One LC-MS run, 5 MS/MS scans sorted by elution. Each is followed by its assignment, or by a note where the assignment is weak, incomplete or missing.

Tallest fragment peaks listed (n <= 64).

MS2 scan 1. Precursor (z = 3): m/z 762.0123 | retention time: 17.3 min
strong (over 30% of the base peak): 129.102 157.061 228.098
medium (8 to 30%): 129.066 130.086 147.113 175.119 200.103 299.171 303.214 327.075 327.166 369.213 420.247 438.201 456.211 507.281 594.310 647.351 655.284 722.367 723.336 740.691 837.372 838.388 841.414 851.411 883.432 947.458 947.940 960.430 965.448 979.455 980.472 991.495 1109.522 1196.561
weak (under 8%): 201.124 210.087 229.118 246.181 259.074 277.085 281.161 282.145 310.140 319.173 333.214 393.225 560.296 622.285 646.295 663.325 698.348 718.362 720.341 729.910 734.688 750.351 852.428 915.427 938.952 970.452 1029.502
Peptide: (+43.01)-Q(+0.98)AVEMKNDKSEEEQSSSSVK (confidence 70%); (+43.01)-QAVEMKN(+0.98)DKSEEEQSSSSVK (confidence 25%)
Neutral mass: 2283.015 Da
Marked peaks under the best match: {"y1-H2O": 129.102, "y1": 147.113, "y6": 594.310, "y1-NH3": 130.086, "y8": 851.411, "y7": 722.367, "y5": 507.281, "y4": 420.247, "y2": 246.181, "y3": 333.214}

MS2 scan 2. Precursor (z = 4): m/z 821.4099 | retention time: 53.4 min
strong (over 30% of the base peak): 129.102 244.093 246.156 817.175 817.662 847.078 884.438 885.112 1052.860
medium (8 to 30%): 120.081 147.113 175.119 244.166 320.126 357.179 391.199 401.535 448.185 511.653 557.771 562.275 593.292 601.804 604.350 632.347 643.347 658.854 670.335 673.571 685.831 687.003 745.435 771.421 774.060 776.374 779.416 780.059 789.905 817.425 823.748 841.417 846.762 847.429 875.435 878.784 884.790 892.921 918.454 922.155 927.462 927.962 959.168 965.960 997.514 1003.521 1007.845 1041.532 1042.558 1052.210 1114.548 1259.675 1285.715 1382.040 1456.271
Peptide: KFDQLLAEEKNISSKYADERDRAEAEAR (confidence 90%)
Precursor mass error: -5.2 ppm
Intensity explained: 40%
Neutral mass: 3281.610 Da
Marked peaks: {"y2": 246.156, "p-NH3++++": 817.175, "y23+++": 884.438, "y22+++": 846.762, "p-NH3++++ M+1": 817.425, "y1": 175.119, "b3": 391.199, "y27+++": 1052.210, "y16++ M+1": 927.962, "b5": 632.347, "y10++": 601.804, "Imm-F": 120.081, "y10-NH3++": 593.292, "y24+++": 922.155, "y16++": 927.462, "y13++": 776.374, "a5": 604.350, "b11++": 658.854, "y12-H2O++": 685.831, "internal DQL": 357.179, "y16-H2O++": 918.454, "y20+++": 780.059, "y15-NH3++": 875.435, "y10+++": 401.535, "b6": 745.435}

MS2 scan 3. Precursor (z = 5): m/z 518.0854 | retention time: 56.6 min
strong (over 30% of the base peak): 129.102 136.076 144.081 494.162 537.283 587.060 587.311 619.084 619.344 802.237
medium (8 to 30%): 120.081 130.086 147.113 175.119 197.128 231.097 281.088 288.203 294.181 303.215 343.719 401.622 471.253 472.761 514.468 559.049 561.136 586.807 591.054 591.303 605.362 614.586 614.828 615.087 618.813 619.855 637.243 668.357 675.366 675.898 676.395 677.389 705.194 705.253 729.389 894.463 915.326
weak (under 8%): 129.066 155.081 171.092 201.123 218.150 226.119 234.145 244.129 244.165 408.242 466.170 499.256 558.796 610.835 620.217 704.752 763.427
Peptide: LKGREPTRVAELYEEELRELR (confidence 90%)
Precursor mass error: -0.7 ppm
Intensity explained: 19%
Neutral mass: 2585.391 Da
Marked peaks: {"y8++": 537.283, "Imm-Y": 136.076, "y5++": 343.719, "y1": 175.119, "y7++": 472.761, "y2": 288.203, "y9++": 618.813, "b12++ M+1": 676.395, "y16+++": 668.357, "b12++": 675.898, "y14-NH3++": 894.463, "b11-NH3++": 610.835, "y6++": 408.242}

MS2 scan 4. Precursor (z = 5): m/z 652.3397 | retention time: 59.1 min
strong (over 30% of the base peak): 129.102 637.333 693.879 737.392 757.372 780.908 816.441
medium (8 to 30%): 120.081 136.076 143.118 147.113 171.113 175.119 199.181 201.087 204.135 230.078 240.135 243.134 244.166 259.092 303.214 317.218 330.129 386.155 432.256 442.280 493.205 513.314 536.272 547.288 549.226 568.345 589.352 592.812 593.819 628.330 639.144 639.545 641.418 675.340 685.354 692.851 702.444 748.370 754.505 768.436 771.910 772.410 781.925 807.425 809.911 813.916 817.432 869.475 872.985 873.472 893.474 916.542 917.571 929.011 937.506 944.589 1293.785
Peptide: KQADLEKEELAEELASSLSGRNALQDEKR (confidence 99%)
Precursor mass error: +2.6 ppm
Intensity explained: 52%
Neutral mass: 3256.662 Da
Marked peaks: {"y14++": 780.908, "y11++": 637.333, "y13++": 737.392, "b13++": 757.372, "y12++": 693.879, "b12++": 692.851, "y1": 175.119, "b11++": 628.330, "y2": 303.214, "y3": 432.256, "y10++": 593.819, "internal EE": 259.092, "b6": 685.354, "y5": 675.340, "y14-H2O++ M+1": 772.410, "b2-H2O++": 120.081, "b10++": 592.812, "b9++": 536.272, "y15-H2O++": 807.425, "internal AEE": 330.129, "internal AE": 201.087, "b14++": 813.916, "b13-H2O++": 748.370, "b2-NH3": 240.135, "y14-H2O++": 771.910, "internal LE": 243.134, "y4": 547.288}

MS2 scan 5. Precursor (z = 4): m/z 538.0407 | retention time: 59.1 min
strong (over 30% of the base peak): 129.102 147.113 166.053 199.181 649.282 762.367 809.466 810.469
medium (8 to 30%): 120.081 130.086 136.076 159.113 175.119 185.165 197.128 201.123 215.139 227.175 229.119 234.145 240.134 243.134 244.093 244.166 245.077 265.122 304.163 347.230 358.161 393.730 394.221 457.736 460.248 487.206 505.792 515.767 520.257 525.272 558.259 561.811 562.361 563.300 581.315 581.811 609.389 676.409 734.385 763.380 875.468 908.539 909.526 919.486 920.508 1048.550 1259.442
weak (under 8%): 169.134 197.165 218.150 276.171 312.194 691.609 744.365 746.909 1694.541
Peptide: KFEEDLLLLEDQNSKLSK (confidence 99%)
Precursor mass error: +1.1 ppm
Intensity explained: 42%
Neutral mass: 2148.134 Da
Marked peaks: {"y1-H2O": 129.102, "b6": 762.367, "y1": 147.113, "b5": 649.282, "Imm-F": 120.081, "y2": 234.145, "b7": 875.468, "y8": 919.486, "y10++": 581.315, "y9-H2O++": 515.767, "y1-NH3": 130.086, "y5": 562.361, "y3": 347.230, "y6": 676.409, "y7-NH3++": 394.221, "y8++": 460.248, "internal EEDL": 487.206, "y7-H2O++": 393.730, "internal EDL": 358.161, "y4+++": 159.113, "b6-H2O": 744.365, "b2": 276.171}

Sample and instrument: The biological source of the sample is Homo sapiens. Experimental condition: clinical group: histologically normal; time: fetal; material: gut; extract: basic reversed-phase peptide fractionation; method: basic reversed-phase fractionation, LTQ Orbitrap Elite; fraction: 05. The enzyme used for digestion was trypsin. How were the ions fragmented? By HCD.